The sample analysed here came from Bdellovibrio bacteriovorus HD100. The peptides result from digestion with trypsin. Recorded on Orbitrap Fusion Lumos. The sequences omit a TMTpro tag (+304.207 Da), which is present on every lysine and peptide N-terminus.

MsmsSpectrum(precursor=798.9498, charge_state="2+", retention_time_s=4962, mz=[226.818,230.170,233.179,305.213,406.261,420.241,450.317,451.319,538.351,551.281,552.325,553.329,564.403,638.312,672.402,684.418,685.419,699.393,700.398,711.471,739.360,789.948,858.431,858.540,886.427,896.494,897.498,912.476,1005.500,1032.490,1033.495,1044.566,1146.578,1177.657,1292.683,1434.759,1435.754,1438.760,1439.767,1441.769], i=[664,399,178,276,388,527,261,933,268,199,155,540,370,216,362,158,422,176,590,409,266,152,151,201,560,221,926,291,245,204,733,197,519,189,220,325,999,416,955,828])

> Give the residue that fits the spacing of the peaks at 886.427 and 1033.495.
Observed difference: 147.068. Matching residue: phenylalanine (F). Residue mass: 147.068.

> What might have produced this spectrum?
1. DMSTFFIK (confidence 0.99)

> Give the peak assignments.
{"whole tag": 305.213, "b1": 420.241, "y1": 451.319, "b2": 551.281, "y2": 564.403, "b3": 638.312, "y3": 711.471, "b4": 739.360, "p-18^2+": 789.948, "a5": 858.431, "y4": 858.540, "b5": 886.427, "a6": 1005.500, "b6": 1033.495, "b7": 1146.578, "y7": 1177.657}

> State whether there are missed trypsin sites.
No missed cleavages.

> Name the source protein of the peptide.
Signal peptidase I (lepB, Q6MPK1), residues 96 to 103.

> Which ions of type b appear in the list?
b1, b2, b3, b4, b5, b6 and b7.